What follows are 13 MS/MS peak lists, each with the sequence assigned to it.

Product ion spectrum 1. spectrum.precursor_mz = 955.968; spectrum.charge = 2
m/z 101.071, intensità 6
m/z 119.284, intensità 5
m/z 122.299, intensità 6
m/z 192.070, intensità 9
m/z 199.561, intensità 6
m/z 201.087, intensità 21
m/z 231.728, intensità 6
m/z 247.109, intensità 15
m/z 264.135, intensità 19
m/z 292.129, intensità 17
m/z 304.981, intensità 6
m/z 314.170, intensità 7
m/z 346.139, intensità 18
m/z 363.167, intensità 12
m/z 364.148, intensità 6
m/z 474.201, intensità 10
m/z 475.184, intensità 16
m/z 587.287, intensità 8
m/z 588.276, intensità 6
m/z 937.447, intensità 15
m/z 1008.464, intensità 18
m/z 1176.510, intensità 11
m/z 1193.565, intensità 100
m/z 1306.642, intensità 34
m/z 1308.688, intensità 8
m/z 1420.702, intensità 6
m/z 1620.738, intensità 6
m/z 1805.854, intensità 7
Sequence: QYAELIGQANSITEMSR
Probability correct: 90%
Share of listed intensity explained: 78%
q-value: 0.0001
Matched peaks: 101.071 -> a1 | 201.087 -> AE internal | 264.135 -> a2 | 292.129 -> b2 | 314.170 -> AEL internal | 346.139 -> b3-NH3 | 363.167 -> b3 | 364.148 -> YAE internal | 474.201 -> b4-H2O | 475.184 -> b4-NH3 | 587.287 -> b5-H2O | 588.276 -> b5-NH3 | 937.447 -> y8 | 1008.464 -> y9 | 1193.565 -> y11 | 1306.642 -> y12

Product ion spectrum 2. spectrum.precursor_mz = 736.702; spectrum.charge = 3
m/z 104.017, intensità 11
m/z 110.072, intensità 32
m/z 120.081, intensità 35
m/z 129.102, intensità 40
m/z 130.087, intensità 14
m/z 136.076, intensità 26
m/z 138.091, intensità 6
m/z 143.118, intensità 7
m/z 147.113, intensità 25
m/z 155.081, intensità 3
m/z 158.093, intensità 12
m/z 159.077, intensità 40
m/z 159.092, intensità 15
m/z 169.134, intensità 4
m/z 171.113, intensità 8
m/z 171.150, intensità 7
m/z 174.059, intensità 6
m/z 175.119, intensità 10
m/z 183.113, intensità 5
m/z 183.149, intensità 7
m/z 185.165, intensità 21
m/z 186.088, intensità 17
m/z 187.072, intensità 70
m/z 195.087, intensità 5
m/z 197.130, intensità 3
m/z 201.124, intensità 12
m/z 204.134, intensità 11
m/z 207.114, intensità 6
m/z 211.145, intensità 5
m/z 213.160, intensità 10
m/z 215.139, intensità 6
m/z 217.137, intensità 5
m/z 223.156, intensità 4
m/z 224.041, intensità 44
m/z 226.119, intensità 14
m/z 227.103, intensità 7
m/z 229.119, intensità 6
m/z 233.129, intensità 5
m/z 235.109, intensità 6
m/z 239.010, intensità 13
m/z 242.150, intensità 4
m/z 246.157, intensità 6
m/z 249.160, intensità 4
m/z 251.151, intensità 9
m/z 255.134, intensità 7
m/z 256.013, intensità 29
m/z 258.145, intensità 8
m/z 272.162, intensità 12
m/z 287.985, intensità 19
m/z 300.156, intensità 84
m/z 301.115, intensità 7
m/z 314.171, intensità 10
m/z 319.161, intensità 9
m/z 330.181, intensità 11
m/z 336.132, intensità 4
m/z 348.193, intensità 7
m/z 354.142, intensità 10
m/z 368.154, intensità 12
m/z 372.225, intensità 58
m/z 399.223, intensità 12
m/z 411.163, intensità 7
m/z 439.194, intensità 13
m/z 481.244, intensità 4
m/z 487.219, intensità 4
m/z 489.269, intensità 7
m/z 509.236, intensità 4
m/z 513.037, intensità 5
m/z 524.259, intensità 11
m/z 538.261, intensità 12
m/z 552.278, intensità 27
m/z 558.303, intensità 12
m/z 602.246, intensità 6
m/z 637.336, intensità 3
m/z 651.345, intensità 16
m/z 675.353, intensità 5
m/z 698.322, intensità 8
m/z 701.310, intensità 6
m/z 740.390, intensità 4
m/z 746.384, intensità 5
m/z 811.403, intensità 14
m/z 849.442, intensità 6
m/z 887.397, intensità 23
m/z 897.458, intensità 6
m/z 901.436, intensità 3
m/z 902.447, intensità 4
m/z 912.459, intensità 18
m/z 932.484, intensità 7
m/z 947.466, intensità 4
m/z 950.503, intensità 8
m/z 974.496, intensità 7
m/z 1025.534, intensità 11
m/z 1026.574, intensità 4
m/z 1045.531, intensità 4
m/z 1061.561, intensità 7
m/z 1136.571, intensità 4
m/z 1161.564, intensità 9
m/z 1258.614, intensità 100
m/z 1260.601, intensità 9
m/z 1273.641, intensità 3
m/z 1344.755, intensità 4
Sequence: DALVATEHLPPYEDVWPQK
Probability correct: 99%
Share of listed intensity explained: 54%
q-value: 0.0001
Matched peaks: 110.072 -> Imm-H | 129.102 -> y1-H2O | 130.087 -> y1-NH3 | 136.076 -> Imm-Y | 138.091 -> y2++ | 143.118 -> VA-CO internal | 147.113 -> y1 | 159.077 -> a2 | 159.092 -> Imm-W | 171.113 -> VA internal | 183.149 -> LP-CO internal | 185.165 -> LV-CO internal | 187.072 -> b2 | 211.145 -> LP internal | 213.160 -> LV internal | 223.156 -> HL-CO internal | 226.119 -> PQ internal | 251.151 -> HL internal | 258.145 -> y2-NH3 | 272.162 -> a3 | 300.156 -> b3 | 368.154 -> TEH internal | 372.225 -> y3 | 399.223 -> b4 | 439.194 -> ATEH internal | 481.244 -> TEHL internal | 487.219 -> PPYE internal | 558.303 -> y4 | 602.246 -> PPYED internal | 901.436 -> y7 | 902.447 -> y7 isotope | 932.484 -> b9-H2O | 950.503 -> b9 | 1161.564 -> y9 | 1258.614 -> y10

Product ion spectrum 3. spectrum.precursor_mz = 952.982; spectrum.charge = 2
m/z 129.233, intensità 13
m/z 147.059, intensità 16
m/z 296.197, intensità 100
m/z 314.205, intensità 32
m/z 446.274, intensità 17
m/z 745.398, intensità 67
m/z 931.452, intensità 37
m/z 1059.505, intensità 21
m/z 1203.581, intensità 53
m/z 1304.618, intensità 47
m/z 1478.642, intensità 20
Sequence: VTILC[+71.0371]TGSQGEPMAALSR
Probability correct: 90%
Matched peaks: 296.197 -> b3-H2O | 314.205 -> b3 | 446.274 -> y4 | 745.398 -> y7 | 931.452 -> y9 | 1059.505 -> y10 | 1203.581 -> y12 | 1304.618 -> y13 | 1478.642 -> y14

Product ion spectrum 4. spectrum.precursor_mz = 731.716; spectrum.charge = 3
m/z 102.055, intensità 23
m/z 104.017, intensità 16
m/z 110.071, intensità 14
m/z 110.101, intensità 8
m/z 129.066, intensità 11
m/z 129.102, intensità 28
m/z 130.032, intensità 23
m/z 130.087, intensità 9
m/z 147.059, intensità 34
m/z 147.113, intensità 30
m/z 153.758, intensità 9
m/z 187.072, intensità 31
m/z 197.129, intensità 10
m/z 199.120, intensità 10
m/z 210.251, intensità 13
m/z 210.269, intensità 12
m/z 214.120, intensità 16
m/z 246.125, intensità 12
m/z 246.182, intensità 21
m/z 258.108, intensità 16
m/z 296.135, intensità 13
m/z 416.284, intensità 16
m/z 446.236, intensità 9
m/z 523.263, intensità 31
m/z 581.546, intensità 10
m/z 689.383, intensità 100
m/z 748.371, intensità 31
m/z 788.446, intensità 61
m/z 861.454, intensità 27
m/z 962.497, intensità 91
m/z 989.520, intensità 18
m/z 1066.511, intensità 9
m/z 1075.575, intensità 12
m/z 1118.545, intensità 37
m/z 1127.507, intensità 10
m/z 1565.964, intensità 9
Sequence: TGHVQPAGIAGELC[+71.0371]VSGEGLVK
Probability correct: 90%
Matched peaks: 102.055 -> Imm-E | 110.071 -> Imm-H | 129.066 -> AG internal | 129.102 -> y1-H2O | 130.087 -> y1-NH3 | 147.113 -> y1 | 187.072 -> GE internal | 246.182 -> y2 | 258.108 -> AGE internal | 296.135 -> b3 | 416.284 -> y4 | 523.263 -> b5 | 689.383 -> y7 | 748.371 -> b8 | 788.446 -> y8 | 861.454 -> b9 | 962.497 -> y9 | 989.520 -> b11 | 1075.575 -> y10 | 1118.545 -> b12

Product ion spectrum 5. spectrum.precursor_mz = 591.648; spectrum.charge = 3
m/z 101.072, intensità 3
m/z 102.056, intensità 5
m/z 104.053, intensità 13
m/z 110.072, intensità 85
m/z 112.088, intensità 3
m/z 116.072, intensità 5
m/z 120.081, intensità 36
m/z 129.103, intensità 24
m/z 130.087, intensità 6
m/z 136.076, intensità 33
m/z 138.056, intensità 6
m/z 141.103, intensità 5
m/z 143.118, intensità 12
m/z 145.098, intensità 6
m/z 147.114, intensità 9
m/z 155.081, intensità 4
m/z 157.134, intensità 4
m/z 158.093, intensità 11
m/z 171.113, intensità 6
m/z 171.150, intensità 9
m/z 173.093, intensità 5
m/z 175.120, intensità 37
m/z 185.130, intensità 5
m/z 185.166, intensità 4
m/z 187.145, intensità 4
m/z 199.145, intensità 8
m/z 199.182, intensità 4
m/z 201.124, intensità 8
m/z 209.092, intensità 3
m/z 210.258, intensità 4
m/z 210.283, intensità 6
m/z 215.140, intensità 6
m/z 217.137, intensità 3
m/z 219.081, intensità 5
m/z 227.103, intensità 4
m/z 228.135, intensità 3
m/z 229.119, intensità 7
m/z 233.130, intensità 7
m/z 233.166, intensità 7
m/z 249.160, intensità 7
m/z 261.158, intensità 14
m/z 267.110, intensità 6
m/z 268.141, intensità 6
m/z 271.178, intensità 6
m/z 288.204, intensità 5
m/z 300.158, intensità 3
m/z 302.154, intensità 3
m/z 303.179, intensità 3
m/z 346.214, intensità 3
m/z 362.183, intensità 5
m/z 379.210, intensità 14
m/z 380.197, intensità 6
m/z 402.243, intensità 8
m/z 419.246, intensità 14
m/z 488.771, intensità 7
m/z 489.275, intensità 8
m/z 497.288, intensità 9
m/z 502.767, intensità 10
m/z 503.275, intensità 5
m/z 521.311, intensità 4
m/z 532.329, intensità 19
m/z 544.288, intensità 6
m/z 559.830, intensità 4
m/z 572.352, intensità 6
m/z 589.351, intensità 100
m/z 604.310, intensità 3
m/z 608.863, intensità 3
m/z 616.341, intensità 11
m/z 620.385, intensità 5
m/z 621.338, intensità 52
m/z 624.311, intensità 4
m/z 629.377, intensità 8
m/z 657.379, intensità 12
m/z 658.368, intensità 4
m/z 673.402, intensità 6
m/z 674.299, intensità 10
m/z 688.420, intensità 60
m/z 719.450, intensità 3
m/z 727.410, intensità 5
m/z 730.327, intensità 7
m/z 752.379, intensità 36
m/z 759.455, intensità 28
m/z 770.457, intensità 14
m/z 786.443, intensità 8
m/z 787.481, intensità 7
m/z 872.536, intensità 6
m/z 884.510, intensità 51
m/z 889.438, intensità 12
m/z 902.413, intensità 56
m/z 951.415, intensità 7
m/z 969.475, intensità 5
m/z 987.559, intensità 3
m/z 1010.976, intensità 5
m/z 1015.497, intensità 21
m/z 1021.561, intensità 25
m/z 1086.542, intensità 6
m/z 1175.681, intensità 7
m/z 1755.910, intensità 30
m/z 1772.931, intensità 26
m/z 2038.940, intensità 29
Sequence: [Gln->pyro-Glu]-QRLYILNHMLEGFR
Probability correct: 99%
Share of listed intensity explained: 40%
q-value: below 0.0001
Matched peaks: 101.072 -> Imm-Q | 102.056 -> Imm-E | 104.053 -> Imm-M | 110.072 -> Imm-H | 112.088 -> Imm-R-NH3 | 120.081 -> Imm-F | 136.076 -> Imm-Y | 158.093 -> y1-NH3 | 175.120 -> y1 | 268.141 -> b2 | 300.158 -> LEG internal | 362.183 -> y3-NH3 | 379.210 -> y3 | 502.767 -> b8-NH3++ | 544.288 -> b4 | 604.310 -> y5-NH3 | 621.338 -> y5 | 629.377 -> a5 | 657.379 -> b5 | 752.379 -> y6 | 770.457 -> b6 | 884.510 -> b7 | 889.438 -> y7 | 1021.561 -> b8 | 1772.931 -> precursor

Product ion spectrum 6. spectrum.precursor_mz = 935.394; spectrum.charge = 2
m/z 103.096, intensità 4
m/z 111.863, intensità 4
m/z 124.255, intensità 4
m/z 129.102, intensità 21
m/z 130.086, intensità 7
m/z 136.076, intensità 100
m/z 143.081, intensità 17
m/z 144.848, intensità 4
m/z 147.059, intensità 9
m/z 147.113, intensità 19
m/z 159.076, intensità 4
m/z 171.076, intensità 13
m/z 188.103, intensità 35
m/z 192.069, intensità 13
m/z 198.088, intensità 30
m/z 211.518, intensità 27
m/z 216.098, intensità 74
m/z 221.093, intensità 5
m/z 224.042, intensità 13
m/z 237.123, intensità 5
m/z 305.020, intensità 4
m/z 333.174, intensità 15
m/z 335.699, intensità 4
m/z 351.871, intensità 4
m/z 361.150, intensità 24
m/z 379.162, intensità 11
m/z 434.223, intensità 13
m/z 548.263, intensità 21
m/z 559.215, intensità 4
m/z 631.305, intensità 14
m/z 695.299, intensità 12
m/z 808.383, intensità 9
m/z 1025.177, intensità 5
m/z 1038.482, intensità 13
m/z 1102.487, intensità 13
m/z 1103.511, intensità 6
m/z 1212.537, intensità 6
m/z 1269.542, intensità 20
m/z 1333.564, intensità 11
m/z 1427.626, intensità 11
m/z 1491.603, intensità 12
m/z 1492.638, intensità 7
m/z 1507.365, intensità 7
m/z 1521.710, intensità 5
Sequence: NTYGTGC[+71.0371]FM[+15.9949]LM[+15.9949]NTGEK
Probability correct: 90%
Matched peaks: 129.102 -> y1-H2O | 130.086 -> y1-NH3 | 136.076 -> Imm-Y | 147.113 -> y1 | 159.076 -> GT internal | 188.103 -> a2 | 198.088 -> b2-H2O | 216.098 -> b2 | 221.093 -> YG internal | 333.174 -> y3 | 361.150 -> b3-H2O | 379.162 -> b3 | 434.223 -> y4 | 548.263 -> y5 | 631.305 -> y6-CH4SO | 695.299 -> y6 | 808.383 -> y7 | 1038.482 -> y9-CH4SO | 1102.487 -> y9 | 1212.537 -> y10-CH4SO | 1333.564 -> y11 | 1427.626 -> y13-CH4SO | 1491.603 -> y13

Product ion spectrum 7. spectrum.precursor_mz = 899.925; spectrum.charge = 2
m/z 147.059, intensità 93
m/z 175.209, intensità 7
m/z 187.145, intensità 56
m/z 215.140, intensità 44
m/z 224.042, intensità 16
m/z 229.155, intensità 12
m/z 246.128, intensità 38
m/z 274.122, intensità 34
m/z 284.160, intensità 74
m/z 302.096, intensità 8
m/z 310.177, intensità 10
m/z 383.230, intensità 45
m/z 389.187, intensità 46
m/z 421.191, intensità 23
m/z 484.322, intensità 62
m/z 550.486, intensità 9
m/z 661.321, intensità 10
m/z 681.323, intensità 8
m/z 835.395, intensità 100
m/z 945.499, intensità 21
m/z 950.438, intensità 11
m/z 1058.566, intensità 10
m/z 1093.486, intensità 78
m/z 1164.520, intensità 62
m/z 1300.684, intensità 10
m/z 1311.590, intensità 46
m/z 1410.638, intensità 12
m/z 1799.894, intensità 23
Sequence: TIC[+71.0371]VFAGSNPGGNEAYK
Probability correct: 90%
Matched peaks: 187.145 -> a2 | 215.140 -> b2 | 246.128 -> C[+71.0371]V-CO internal | 274.122 -> C[+71.0371]V internal | 310.177 -> y2 | 389.187 -> b3 | 421.191 -> C[+71.0371]VF internal | 681.323 -> y6 | 835.395 -> y8 | 1093.486 -> y11 | 1164.520 -> y12 | 1311.590 -> y13 | 1410.638 -> y14

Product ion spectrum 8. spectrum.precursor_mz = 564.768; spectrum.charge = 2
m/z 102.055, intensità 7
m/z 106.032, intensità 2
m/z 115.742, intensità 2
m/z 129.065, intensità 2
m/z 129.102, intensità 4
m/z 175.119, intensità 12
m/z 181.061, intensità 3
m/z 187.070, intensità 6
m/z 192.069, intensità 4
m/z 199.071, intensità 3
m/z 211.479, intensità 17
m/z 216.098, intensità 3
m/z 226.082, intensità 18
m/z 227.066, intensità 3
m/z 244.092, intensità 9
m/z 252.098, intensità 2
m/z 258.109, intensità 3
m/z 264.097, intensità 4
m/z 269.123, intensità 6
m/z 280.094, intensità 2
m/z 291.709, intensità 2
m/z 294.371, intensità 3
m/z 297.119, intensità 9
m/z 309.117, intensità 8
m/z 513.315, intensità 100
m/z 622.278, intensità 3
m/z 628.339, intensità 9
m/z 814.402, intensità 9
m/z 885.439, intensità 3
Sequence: ENAGEDPGLAR
Probability correct: 99%
Share of listed intensity explained: 75%
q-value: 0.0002
Matched peaks: 102.055 -> a1 | 129.065 -> AG internal | 175.119 -> y1 | 187.070 -> GE internal | 216.098 -> a2 | 226.082 -> b2-H2O | 227.066 -> b2-NH3 | 244.092 -> b2 | 258.109 -> AGE internal | 297.119 -> b3-H2O | 513.315 -> y5 | 628.339 -> y6 | 814.402 -> y8 | 885.439 -> y9

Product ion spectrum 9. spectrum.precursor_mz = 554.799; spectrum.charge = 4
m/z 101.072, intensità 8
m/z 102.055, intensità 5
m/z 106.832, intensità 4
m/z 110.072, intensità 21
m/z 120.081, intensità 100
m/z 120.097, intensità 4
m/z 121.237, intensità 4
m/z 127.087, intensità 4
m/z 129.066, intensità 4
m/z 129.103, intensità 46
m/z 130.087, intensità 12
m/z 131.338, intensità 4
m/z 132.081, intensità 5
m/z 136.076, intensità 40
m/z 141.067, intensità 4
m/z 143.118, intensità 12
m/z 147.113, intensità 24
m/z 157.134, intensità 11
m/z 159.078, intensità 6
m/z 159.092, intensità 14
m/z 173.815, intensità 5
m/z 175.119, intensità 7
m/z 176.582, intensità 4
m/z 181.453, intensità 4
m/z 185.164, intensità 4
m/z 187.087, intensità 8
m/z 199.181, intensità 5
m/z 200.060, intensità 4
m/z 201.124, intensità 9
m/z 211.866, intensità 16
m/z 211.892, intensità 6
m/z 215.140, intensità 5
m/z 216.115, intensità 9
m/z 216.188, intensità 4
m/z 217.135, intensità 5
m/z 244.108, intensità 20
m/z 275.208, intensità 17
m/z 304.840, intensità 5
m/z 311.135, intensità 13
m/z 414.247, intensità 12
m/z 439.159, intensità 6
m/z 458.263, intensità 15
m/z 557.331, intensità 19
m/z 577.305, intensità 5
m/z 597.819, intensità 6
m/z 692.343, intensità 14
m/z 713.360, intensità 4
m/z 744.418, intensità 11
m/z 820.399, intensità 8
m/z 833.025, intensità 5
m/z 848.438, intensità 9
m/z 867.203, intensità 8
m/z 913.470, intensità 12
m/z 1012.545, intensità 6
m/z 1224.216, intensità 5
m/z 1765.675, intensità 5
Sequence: KTDIVFSGLGWVTVHDADKK
Probability correct: 90%
Share of listed intensity explained: 53%
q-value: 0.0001
Matched peaks: 110.072 -> Imm-H | 120.081 -> Imm-F | 129.103 -> y1-H2O | 130.087 -> y1-NH3 | 147.113 -> y1 | 159.092 -> Imm-W | 201.124 -> VT internal | 216.115 -> GW-CO internal | 244.108 -> GW internal | 275.208 -> y2 | 439.159 -> HDAD internal | 458.263 -> b4 | 557.331 -> b5 | 713.360 -> y6 | 913.470 -> y8 | 1012.545 -> y9

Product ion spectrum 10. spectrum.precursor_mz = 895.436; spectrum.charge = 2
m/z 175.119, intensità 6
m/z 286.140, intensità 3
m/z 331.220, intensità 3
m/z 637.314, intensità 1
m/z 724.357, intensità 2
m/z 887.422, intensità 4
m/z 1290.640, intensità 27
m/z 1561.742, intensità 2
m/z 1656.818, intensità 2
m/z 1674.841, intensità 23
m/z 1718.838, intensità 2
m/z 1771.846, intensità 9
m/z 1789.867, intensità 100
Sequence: DLGVDYC[+71.0371]VIGHSERR
Probability correct: 90%
Matched peaks: 175.119 -> y1 | 286.140 -> b3 | 331.220 -> y2 | 637.314 -> y10-NH3++ | 1290.640 -> y10 | 1561.742 -> y13 | 1656.818 -> y14-H2O | 1674.841 -> y14 | 1789.867 -> precursor

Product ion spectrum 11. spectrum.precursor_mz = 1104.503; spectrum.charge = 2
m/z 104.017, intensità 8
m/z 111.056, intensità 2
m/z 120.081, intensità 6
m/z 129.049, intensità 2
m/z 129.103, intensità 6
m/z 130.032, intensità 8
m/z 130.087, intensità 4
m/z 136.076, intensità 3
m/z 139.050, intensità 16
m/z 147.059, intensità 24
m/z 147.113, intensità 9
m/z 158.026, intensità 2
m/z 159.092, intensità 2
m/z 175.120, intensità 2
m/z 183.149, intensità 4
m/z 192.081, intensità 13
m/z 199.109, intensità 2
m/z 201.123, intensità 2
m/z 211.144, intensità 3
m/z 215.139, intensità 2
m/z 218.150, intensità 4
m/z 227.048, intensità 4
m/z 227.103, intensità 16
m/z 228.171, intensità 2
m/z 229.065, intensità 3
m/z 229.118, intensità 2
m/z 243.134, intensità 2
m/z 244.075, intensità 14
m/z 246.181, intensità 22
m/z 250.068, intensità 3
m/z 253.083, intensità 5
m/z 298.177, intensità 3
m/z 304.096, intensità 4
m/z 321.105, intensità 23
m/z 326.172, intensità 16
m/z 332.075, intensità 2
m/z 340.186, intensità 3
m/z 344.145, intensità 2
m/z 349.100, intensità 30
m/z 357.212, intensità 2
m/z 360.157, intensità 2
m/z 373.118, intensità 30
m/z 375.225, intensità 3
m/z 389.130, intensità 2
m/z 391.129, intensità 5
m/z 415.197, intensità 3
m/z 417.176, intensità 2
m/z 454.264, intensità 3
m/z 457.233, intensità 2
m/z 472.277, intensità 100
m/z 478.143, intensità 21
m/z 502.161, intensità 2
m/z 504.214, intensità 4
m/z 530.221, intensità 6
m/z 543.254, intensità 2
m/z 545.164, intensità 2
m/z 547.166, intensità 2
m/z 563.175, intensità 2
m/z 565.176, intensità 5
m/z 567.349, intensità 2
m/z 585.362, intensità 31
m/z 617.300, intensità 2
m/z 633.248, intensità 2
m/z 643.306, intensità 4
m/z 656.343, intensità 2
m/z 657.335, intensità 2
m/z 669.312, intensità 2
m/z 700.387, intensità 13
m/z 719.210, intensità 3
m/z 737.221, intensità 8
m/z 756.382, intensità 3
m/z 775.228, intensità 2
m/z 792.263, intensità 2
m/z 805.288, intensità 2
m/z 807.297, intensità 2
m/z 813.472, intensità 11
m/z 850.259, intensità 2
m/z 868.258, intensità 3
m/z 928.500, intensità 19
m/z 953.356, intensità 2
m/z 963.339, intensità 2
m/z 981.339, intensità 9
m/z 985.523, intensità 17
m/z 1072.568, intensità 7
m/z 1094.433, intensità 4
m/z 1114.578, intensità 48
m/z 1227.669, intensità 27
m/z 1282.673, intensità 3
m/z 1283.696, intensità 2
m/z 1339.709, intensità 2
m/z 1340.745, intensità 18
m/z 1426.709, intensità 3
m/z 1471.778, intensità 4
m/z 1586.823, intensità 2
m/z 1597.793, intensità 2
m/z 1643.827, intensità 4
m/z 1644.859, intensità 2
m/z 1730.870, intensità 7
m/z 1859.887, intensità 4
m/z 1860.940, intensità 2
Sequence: C[+71.0371]C[+71.0371]ESGDMLIWDIDLPEVK
Probability correct: 90%
Matched peaks: 129.103 -> y1-H2O | 130.087 -> y1-NH3 | 147.059 -> a1 | 147.113 -> y1 | 159.092 -> Imm-W | 183.149 -> LP-CO internal | 199.109 -> PE-CO internal | 201.123 -> DI-CO internal | 211.144 -> LP internal | 227.103 -> PE internal | 228.171 -> y2-H2O | 229.118 -> DI internal | 246.181 -> y2 | 304.096 -> C[+71.0371]E internal | 321.105 -> a2 | 326.172 -> DLP internal | 340.186 -> LPE internal | 344.145 -> DID internal | 349.100 -> b2 | 357.212 -> y3-H2O | 360.157 -> DML internal | 373.118 -> C[+71.0371]ES-H2O internal | 375.225 -> y3 | 389.130 -> ESGD internal | 391.129 -> C[+71.0371]ES internal | 415.197 -> IWD internal | 454.264 -> y4-H2O | 457.233 -> DIDL internal | 472.277 -> y4 | 478.143 -> b3 | 530.221 -> WDID internal | 547.166 -> b4-H2O | 565.176 -> b4 | 567.349 -> y5-H2O | 585.362 -> y5 | 700.387 -> y6 | 719.210 -> b6-H2O | 737.221 -> b6 | 813.472 -> y7 | 850.259 -> b7-H2O | 868.258 -> b7 | 928.500 -> y8 | 953.356 -> a8 | 963.339 -> b8-H2O | 981.339 -> b8 | 1094.433 -> b9 | 1114.578 -> y9 | 1227.669 -> y10 | 1340.745 -> y11 | 1471.778 -> y12 | 1586.823 -> y13 | 1643.827 -> y14 | 1730.870 -> y15

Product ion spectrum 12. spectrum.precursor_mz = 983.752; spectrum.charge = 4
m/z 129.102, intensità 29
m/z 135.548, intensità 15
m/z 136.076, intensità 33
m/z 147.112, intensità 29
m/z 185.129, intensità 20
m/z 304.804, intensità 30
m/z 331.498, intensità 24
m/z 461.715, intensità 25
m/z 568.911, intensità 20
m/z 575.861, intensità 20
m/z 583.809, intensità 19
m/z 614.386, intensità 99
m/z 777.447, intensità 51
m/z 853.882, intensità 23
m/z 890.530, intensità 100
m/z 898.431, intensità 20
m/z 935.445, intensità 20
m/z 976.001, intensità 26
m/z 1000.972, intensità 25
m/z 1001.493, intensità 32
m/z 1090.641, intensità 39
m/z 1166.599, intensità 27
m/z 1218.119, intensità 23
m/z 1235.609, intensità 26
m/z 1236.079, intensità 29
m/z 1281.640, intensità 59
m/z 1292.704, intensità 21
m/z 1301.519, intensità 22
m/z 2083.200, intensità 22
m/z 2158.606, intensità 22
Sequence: RHM[Oxidation]QNGVTLIDPMNTYISPDAVIGSDTVIYPGTVIK
Probability correct: 90%
Share of listed intensity explained: 64%
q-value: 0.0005
Matched peaks: 129.102 -> y1-H2O | 136.076 -> Imm-Y | 147.112 -> y1 | 461.715 -> b8-H2O++ | 583.809 -> b10++ | 614.386 -> y6 | 777.447 -> y7 | 890.530 -> y8 | 935.445 -> b16-H2O++ | 1000.972 -> b17++ | 1090.641 -> y10 | 1166.599 -> b10 | 1235.609 -> b22++ | 1281.640 -> b11 | 1292.704 -> y12

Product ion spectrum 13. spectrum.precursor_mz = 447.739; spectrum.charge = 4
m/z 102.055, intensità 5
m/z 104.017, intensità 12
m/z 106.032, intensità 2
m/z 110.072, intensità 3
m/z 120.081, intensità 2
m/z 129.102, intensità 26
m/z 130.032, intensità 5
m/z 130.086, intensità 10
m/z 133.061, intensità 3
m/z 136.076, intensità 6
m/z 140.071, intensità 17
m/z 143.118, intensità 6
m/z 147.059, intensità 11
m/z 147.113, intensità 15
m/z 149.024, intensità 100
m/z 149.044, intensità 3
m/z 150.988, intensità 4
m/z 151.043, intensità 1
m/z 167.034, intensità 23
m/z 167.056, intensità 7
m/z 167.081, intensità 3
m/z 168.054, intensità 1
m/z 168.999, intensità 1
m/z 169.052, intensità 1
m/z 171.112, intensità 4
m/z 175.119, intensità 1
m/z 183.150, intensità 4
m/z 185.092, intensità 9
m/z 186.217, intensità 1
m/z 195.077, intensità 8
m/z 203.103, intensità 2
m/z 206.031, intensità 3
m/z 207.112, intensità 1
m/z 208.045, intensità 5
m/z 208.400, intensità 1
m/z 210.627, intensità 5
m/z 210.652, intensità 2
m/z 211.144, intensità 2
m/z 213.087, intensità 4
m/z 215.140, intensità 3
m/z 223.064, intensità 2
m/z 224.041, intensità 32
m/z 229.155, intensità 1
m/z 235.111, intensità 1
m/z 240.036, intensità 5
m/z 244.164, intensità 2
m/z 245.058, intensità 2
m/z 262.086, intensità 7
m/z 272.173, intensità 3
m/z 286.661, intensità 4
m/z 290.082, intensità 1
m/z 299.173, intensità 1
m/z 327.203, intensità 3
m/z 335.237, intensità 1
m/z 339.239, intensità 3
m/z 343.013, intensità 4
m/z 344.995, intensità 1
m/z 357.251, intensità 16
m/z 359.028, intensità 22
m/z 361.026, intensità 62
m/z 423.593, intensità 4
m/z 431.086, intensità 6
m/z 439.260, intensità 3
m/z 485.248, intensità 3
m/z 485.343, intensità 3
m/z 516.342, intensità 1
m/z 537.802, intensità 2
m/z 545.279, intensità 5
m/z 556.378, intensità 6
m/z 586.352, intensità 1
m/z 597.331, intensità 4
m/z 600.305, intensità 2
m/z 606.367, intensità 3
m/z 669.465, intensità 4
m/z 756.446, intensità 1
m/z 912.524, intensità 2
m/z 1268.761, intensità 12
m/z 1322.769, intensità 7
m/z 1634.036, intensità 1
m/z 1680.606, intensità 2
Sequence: ETDC[+71.0371]GTDRGILAKPLK
Probability correct: 90%
Matched peaks: 102.055 -> a1 | 129.102 -> y1-H2O | 130.086 -> y1-NH3 | 147.113 -> y1 | 203.103 -> a2 | 213.087 -> b2-H2O | 335.237 -> y6++ | 339.239 -> y3-H2O | 357.251 -> y3 | 423.593 -> y12+++ | 485.343 -> y4 | 556.378 -> y5 | 606.367 -> y11++ | 669.465 -> y6 | 1268.761 -> y12

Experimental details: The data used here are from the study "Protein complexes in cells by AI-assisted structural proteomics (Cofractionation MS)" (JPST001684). Organism: Bacillus subtilis subsp. subtilis str. 168. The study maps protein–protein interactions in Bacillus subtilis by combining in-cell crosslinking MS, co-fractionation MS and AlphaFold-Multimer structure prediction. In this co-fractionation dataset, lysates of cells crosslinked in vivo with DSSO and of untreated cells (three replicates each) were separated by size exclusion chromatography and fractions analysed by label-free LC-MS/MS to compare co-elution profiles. Digestion was done with trypsin. Which instrument? Q Exactive.